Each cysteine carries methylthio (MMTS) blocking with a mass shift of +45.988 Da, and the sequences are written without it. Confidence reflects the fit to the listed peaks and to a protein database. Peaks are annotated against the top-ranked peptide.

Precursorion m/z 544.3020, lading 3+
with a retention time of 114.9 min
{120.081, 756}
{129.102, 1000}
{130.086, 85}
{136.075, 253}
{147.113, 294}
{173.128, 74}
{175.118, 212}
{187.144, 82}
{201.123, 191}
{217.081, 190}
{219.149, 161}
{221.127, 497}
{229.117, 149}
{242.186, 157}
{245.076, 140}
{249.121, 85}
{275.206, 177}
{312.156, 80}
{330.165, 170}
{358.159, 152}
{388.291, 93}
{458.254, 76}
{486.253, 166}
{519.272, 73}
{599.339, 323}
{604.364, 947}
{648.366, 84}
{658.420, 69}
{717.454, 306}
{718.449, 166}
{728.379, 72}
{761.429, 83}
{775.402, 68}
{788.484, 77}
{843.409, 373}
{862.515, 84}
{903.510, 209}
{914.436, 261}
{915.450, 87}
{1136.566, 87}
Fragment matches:
* 147.113 = y1 +K
* 275.206 = y2 +K
* 388.291 = y3 +L
* 604.364 = y5 +SE
* 717.454 = y6 +L
* 788.484 = y7 +A
* 903.510 = y8 +D
* 242.186 = b2 +KI
* 486.253 = b4 +DE
* 599.339 = b5 +L
* 728.379 = b6 +E
* 843.409 = b7 +D
* 914.436 = b8 +A
* 129.102 = y1-H2O
* 130.086 = y1-NH3
* 173.128 = LS-CO internal
* 201.123 = LS internal
* 217.081 = SE internal
* 229.117 = ID internal
* 245.076 = DE internal
* 312.156 = LSE-H2O internal
* 330.165 = LSE internal
* 358.159 = IDE internal
Leading candidate: KIDELEDALSELKK (confidence 99%)
Modified residues: none
Explained intensity: 66%
Bonds covered: 10 of 13
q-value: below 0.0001
Protein: Protein MLP1 (MLP1, Q02455)
Location: 808-821
Taxon: Saccharomyces cerevisiae
Neutral mass: 1629.884 Da
Residues whose order the peaks leave open: K1-I2, D3-E4, S10-E11

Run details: Organism of origin: Saccharomyces cerevisiae. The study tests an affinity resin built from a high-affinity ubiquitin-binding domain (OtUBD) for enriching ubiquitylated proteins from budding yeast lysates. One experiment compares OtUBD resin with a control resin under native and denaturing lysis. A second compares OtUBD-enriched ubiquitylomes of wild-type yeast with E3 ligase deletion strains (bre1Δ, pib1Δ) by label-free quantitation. Sample conditions: material: whole cell lysate, affinity pulldown eluate; medium: YPD; time: mid-exponential phase. Enzyme: trypsin. Tandem mass spectra were obtained on Q Exactive.